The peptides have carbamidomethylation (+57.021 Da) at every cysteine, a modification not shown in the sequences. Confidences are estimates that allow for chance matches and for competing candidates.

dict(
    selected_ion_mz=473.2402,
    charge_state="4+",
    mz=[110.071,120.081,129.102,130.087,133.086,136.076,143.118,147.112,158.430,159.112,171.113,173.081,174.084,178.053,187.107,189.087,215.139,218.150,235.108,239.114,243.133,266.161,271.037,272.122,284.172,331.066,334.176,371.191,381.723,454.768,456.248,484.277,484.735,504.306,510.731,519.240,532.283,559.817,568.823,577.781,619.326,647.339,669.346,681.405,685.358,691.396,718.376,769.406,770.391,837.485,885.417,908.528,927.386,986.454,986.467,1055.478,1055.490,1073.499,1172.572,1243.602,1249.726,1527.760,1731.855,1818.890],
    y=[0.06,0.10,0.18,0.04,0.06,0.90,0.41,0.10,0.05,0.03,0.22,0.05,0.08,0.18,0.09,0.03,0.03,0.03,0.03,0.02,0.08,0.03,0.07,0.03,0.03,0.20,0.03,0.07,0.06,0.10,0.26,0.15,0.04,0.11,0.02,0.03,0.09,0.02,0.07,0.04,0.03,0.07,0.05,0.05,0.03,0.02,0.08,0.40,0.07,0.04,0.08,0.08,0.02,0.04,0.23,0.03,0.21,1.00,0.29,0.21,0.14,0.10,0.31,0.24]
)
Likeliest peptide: LGVDVYAVSTDTHFTHK [confident]
Precursor mass error: -0.1 ppm
Matched intensity: 62%
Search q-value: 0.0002
Protein's organism: Escherichia coli
Precursor neutral mass: 1888.932 Da
Peaks accounted for:
ion	m/z
immonium H	110.071
immonium F	120.081
y_1-H2O	129.102
y_1-NH3	130.087
immonium Y	136.076
a_2	143.118
y_1	147.112
int(VS-CO)	159.112
b_2	171.113
int(VS)	187.107
int(ST)	189.087
int(YA)	235.108
int(TH)	239.114
y_2-H2O	266.161
int(GVD)	272.122
y_2	284.172
int(VYA)	334.176
int(GVDV)	371.191
b_5	484.277
y_8-H2O^2	484.735
y_4	532.283
y_10-H2O^2	577.781
b_6	647.339
y_5	669.346
b_7	718.376
y_6	770.391
y_7	885.417
y_8	986.467
y_9-H2O	1055.490
y_9	1073.499
y_10	1172.572
y_11	1243.602

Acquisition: In terms of species, the sample is from Escherichia coli. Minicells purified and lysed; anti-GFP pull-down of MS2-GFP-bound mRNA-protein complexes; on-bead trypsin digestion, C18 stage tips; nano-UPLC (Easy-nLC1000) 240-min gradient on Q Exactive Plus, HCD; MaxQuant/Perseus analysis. Sample conditions: strain: chi1488 (minicell-producing); material: minicells (cell poles); extract: anti-GFP pull-down of MS2-GFP-bound RNA, on-bead tryptic digest. Proteins were cut into peptides with trypsin. MS/MS acquired on Q Exactive Plus. These are deconvoluted peaks, so an ion of higher charge, the precursor included, can appear at its 1+ m/z.